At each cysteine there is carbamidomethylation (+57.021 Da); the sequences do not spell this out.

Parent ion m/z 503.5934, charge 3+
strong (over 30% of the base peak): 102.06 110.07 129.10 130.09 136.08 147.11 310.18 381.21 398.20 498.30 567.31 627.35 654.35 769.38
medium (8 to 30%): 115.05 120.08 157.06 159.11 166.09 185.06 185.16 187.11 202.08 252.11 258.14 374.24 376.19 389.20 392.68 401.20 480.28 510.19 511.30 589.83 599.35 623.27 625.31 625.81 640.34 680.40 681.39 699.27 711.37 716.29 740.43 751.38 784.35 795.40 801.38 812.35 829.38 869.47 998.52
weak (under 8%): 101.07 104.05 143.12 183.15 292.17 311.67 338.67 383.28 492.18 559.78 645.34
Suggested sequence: SNEDRNLLSVAYK
Certainty: confident
PTMs: none
Elemental formula: C64H105N19O23
Calculated mass: 1507.7631 Da
Precursor error: -3.1 ppm
Intensity explained: 48%
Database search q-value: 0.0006
Source protein: 14-3-3 protein eta (YWHAH, Q04917)
Residues: 38-50
Species: Homo sapiens
Cleavage: one end was not made by the enzyme
Annotated peaks:
  102.06 immonium E
  129.10 y1-H2O
  130.09 y1-NH3
  136.08 immonium Y
  147.11 y1
  185.06 b2-NH3
  202.08 b2
  258.14 int(SVA)
  292.17 y2-H2O
  310.18 y2
  381.21 y3
  480.28 y4
  567.31 y5
  589.83 y10^2
  654.35 y11^2
  680.40 y6
  699.27 b6-NH3
  711.37 y12^2
  716.29 b6
  801.38 a7
  812.35 b7-NH3
  829.38 b7

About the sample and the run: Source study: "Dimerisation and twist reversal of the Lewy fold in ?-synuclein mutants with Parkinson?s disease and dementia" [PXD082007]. Origin (species): Homo sapiens. The sample: material: brain; extract: sarkosyl-insoluble fraction; method: label-free LC-MS/MS, Q Exactive Plus. The protease used was trypsin. The data were collected using HCD fragmentation.